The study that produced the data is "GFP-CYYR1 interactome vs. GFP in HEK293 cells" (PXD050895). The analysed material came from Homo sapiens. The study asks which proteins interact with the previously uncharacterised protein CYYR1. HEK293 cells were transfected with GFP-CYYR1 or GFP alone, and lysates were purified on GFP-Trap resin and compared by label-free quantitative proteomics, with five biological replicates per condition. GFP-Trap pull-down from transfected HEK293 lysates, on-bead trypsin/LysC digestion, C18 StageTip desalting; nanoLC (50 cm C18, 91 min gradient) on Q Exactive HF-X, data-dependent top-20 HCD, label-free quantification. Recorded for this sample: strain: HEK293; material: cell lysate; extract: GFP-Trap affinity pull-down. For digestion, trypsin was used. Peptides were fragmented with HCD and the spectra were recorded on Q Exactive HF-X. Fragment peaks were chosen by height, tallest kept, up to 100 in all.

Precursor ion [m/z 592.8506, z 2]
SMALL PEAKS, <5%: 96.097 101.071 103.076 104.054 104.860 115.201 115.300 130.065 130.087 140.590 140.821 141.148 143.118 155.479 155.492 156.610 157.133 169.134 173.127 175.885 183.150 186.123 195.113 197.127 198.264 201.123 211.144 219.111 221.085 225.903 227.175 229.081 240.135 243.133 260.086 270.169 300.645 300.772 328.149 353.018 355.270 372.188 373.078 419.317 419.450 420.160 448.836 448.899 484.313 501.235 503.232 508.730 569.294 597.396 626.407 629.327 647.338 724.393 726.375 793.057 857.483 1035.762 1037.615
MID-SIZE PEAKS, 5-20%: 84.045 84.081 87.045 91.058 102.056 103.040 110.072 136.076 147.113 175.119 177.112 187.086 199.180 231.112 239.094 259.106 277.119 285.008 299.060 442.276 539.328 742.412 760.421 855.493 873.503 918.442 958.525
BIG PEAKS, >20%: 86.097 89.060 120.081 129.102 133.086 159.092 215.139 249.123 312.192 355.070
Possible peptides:
#1 EFLEKLLPPV (prob. 95%)
PTMs: none; Chemical formula: C58H93N11O15; Intensity explained: 50%; Bond coverage: 5 of 9; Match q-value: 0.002; Source protein: Acyl-protein thioesterase 2 (LYPLA2, O95372); Taxon: Homo sapiens; Residues whose order the peaks leave open: E1-F2, L3-K5, P9-V10
Ions assigned:
m/z 84.045: imm. E-H2O
m/z 84.081: imm. K-NH3
m/z 86.097: imm. L/I
m/z 102.056: a1+
m/z 120.081: imm. F
m/z 183.150: internal LP-CO
m/z 195.113: internal PP
m/z 197.127: y2-H2O+
m/z 199.180: internal LL-CO
m/z 211.144: internal LP
m/z 215.139: y2+
m/z 227.175: internal LL
m/z 243.133: internal LE
m/z 249.123: a2+
m/z 259.106: b2-H2O+
m/z 277.119: b2+
m/z 312.192: y3+
m/z 355.270: internal KLL
m/z 372.188: b3-H2O+
m/z 484.313: internal LEKL
m/z 501.235: b4-H2O+
m/z 629.327: b5-H2O+
m/z 647.338: b5+
m/z 742.412: b6-H2O+
m/z 760.421: b6+
m/z 855.493: b7-H2O+
m/z 873.503: b7+